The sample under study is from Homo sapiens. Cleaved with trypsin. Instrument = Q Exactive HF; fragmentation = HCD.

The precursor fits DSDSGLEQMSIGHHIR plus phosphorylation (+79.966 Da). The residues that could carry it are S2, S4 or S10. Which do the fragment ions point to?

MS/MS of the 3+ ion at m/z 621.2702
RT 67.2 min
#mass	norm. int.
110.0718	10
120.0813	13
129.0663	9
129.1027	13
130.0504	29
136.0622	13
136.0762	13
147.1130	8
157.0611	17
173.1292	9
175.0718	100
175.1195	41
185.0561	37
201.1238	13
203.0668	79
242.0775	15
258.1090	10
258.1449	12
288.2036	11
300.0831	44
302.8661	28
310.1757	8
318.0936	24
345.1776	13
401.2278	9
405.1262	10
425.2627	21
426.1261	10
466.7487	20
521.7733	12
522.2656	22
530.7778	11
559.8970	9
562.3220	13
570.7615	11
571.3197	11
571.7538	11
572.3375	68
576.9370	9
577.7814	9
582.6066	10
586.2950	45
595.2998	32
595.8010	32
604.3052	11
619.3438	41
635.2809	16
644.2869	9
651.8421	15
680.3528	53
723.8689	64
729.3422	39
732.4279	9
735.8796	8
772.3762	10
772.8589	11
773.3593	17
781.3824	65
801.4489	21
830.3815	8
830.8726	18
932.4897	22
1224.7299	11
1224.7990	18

The site turns out to be S10: DSDSGLEQMS[Phospho]IGHHIR. The ion evidence from b4 at 405.1262, y10^2 at 644.2869 and y12^2 at 729.3422 matches a modified S10 and not a modification on S4. The ion evidence from b2 at 203.0668, b3 at 318.0936 and y12^2 at 729.3422 matches a modified S10 and not a modification on S2.

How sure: firm
Assigned peaks:
ion	m/z
imm(H)	110.07
a2	175.07
y1	175.12
b2-H2O	185.06
b2	203.07
internal EQ	258.11
internal SGL	258.14
y2	288.20
b3-H2O	300.08
y5^2	310.18
b3	318.09
y7-H3PO4^2	401.23
b4	405.13
y3	425.26
y8-H3PO4^2	466.75
y9-H3PO4^2	530.78
y4	562.32
y9-H2O^2	570.76
y10-H3PO4^2	595.30
y10-H3PO4^2 M+1	595.80
y5	619.34
y10-H2O^2	635.28
y10^2	644.29
y11-H3PO4^2	651.84
y12-H3PO4^2	680.35
y13-H3PO4^2	723.87
y12^2	729.34
y6	732.43
y13^2	772.86
y13^2 M+1	773.36
y14-H3PO4^2	781.38
y7-H3PO4	801.45
y8-H3PO4	932.49